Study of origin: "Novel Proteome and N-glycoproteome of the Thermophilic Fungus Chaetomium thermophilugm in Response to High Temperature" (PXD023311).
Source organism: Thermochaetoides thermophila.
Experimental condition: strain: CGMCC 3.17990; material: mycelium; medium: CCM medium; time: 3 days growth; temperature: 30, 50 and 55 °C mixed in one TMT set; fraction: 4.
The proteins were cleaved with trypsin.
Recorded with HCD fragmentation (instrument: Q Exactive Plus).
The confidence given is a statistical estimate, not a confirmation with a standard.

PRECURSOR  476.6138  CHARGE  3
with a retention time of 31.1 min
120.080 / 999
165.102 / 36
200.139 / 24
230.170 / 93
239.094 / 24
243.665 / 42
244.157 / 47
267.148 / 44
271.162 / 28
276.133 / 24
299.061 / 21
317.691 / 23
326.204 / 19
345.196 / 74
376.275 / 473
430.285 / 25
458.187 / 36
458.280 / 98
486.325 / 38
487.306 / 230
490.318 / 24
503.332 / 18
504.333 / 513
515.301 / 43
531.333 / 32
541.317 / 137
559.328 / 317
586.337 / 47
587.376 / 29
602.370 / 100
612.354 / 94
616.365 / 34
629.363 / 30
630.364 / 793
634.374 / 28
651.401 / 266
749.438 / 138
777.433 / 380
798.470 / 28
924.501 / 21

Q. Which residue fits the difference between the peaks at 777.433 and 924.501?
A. The gap equals 147.068 and corresponds to phenylalanine (F), which has a residue mass of 147.068.

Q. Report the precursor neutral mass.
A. 1426.820 Da, which is the difference m/z − 1.00728 multiplied by 3.

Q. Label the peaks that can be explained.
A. 376.275 = y1 +K[TMT6plex]; 504.333 = y2 +Q; 651.401 = y3 +F; 326.204 = y3(2+); 798.470 = y4 +F; 345.196 = b1 +[TMT6plex]-D; 458.280 = b2 +L; 559.328 = b3 +T; 630.364 = b4 +A; 777.433 = b5 +F; 924.501 = b6 +F; 486.325 = y2-H2O; 487.306 = y2-NH3; 244.157 = y2-NH3(2+); 634.374 = y3-NH3; 317.691 = y3-NH3(2+); 541.317 = b3-H2O; 612.354 = b4-H2O; 430.285 = a2; 531.333 = a3; 602.370 = a4; 749.438 = a5; 276.133 = FQ internal; 120.080 = immonium F; 230.170 = whole tag

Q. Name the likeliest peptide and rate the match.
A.
1. [TMT6plex]-DLTAFFQK[TMT6plex] (0.99)

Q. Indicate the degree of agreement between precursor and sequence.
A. The calculated m/z is 476.6148, so the error is -2.1 ppm.

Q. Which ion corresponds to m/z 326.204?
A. m/z 326.204 is labelled y3(2+), which refers to the last 3 residues (FQK), charge 2+.

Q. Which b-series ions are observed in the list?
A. b1, b2, b3, b4, b5 and b6.

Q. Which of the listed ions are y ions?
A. y1, y2, y3 and y4.